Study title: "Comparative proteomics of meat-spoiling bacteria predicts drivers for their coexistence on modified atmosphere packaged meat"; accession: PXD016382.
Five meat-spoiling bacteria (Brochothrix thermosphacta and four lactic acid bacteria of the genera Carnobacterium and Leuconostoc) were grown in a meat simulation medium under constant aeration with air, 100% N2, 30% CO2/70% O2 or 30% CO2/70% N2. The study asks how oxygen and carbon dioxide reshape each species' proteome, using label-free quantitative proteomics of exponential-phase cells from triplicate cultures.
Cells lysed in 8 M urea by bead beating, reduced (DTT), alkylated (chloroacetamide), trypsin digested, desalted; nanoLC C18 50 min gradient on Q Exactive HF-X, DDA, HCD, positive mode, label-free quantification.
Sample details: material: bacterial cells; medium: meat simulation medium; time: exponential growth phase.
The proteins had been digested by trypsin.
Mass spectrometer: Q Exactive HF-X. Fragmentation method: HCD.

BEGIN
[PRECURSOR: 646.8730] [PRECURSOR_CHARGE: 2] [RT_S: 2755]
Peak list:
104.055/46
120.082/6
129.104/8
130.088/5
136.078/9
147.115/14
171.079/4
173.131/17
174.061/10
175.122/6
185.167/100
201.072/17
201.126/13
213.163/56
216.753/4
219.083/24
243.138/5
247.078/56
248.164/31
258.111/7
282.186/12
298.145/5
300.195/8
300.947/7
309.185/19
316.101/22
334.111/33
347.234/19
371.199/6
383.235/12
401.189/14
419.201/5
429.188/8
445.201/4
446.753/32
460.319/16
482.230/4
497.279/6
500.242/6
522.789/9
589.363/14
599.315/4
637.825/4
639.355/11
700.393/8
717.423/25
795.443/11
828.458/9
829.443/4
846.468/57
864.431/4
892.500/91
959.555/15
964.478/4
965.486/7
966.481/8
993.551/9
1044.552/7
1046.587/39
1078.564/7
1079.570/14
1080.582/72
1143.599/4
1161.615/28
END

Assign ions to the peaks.
175.122: y1 +R; 639.355: y5; 795.443: y7 +GV; 892.500: y8 +P; 446.753: y8++; 993.551: y9 +T; 497.279: y9++; 1080.582: y10 +S; 213.163: b2 +VI; 300.195: b3 +S; 282.186: b3-H2O; 383.235: b4-H2O; 185.167: a2; 136.078: Y immonium

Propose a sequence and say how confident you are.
{"VISTPGVSYLTR": "secure, 99%"}

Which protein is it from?
Phosphoglucosamine mutase (glmM, A0A2R7ZWE5, Carnobacterium divergens), residues 79 to 90.

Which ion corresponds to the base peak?
The peak at m/z 185.167 is a2: the first 2 residues (VI), charge 1+, minus CO.